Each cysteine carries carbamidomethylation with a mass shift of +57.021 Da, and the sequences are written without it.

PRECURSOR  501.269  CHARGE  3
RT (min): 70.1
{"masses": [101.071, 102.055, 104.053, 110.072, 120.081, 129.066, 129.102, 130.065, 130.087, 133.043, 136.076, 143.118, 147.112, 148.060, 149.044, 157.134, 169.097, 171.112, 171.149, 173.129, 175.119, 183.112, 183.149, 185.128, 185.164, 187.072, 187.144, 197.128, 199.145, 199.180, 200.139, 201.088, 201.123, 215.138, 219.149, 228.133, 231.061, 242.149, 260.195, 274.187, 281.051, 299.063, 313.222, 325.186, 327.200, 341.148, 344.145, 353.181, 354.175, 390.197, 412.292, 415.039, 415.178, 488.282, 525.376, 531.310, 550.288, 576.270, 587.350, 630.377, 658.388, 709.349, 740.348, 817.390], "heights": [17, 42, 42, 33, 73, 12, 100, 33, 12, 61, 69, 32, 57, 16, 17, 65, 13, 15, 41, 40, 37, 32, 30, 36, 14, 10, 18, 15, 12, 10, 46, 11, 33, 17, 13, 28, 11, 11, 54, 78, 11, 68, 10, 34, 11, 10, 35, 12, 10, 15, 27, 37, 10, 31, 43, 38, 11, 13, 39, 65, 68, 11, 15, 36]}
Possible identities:
1) KAIVICPTDEDLK, 0.99
Mods: only the fixed ones | Chemical formula: C65H112N16O22S | Calculated monoisotopic mass: 1500.7858 Da | Share of listed intensity explained: 26% | Bonds covered: 7 of 12 | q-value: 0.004 | Taxon: Homo sapiens | Order not fixed by the main ion series: K1-A2, P7-D11
Matched peaks: 147.112 (y1+) | 260.195 (y2+) | 817.390 (y7+) | 200.139 (b2+) | 313.222 (b3+) | 412.292 (b4+) | 525.376 (b5+) | 129.102 (y1-H2O+) | 130.087 (y1-NH3+) | 183.112 (b2-NH3+) | 102.055 (immonium E) | 133.043 (immonium C(cam))

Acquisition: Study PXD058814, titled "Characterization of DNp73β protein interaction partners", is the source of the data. Taxonomy: Homo sapiens. Sample details: strain: Saos-2; material: cells; genotype: adenoviral overexpression of DNp73beta; extract: co-immunoprecipitate. Proteolytic enzyme: trypsin. Measured on Q Exactive HF (HCD).